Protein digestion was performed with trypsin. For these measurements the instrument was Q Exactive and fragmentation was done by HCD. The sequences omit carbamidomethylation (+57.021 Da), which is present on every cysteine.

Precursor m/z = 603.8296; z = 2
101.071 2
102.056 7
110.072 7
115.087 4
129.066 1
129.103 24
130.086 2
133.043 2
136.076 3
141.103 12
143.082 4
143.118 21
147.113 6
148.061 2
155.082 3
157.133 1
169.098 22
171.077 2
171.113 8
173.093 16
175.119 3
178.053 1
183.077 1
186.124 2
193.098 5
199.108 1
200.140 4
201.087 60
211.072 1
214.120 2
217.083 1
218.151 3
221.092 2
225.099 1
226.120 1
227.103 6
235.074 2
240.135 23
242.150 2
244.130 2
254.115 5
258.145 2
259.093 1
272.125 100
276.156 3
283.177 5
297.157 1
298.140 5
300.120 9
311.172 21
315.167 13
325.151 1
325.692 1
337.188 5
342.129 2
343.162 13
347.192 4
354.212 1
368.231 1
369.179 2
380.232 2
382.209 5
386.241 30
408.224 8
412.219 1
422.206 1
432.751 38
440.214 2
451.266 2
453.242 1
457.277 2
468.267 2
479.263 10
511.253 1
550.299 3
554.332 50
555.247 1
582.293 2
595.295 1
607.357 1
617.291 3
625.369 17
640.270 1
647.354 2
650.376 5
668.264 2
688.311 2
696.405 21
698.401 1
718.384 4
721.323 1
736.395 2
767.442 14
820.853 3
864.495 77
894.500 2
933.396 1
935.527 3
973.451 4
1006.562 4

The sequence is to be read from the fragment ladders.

The neutral mass is 1205.645 Da for the 2+ precursor at m/z 603.8296.

Reading the y ions from the C-terminus, with water plus a proton (19.018) as the start:
y1 147.113: +128.095 = K
y2 218.151: +71.038 = A
y4 386.241: +168.090 = a gap that may be A + P (this step gives no order)
y5 457.277: +71.036 = A
y6 554.332: +97.055 = P
y7 625.369: +71.037 = A
y8 696.405: +71.036 = A
y9 767.442: +71.037 = A
y11 935.527: +168.085 = a gap that may be A + P (this step gives no order)
y12 1006.562: +71.035 = A
From the final y ion to the whole peptide (MH+): 200.09 = a gap that may be A + E (this step gives no order)

b series (read from the N-terminus; start 1.007, a proton):
b2 201.087: +200.080 = a gap that may be A + E (this step gives no order)
b3 272.125: +71.038 = A
b4 369.179: +97.054 = P
b5 440.214: +71.035 = A
b6 511.253: +71.039 = A
b7 582.293: +71.040 = A

Putting the steps together: {200.080}APAAAAPA{168.090}AK. This is not a full sequence.

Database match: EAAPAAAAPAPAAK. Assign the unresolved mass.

The gap of 200.080 is EA, calculated 200.080.
The gap of 168.090 is PA, calculated 168.090.
Its calculated mass is 1205.640 Da, and the precursor gives 1205.645.

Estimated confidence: very strong, 99%
Marked peaks: 102.056: a1+, 115.087: internal AA-CO, 129.103: y1-H2O+, 130.086: y1-NH3+, 141.103: internal AP-CO, 143.082: internal AA, 147.113: y1+, 169.098: internal AP, 173.093: a2+, 183.077: b2-H2O+, 200.140: y2-H2O+, 201.087: b2+, 214.120: internal AAA, 218.151: y2+, 240.135: internal AAP, 244.130: a3+, 254.115: b3-H2O+, 272.125: b3+, 311.172: internal AAPA, 337.188: internal APAP, 368.231: y4-H2O+, 369.179: b4+, 382.209: internal PAAAA, 386.241: y4+, 408.224: internal PAPAA, 412.219: a5+, 422.206: b5-H2O+, 440.214: b5+, 457.277: y5+, 468.267: y11++, 479.263: internal PAAAAP, 511.253: b6+, 554.332: y6+, 582.293: b7+, 625.369: y7+, 696.405: y8+, 767.442: y9+, 935.527: y11+, 1006.562: y12+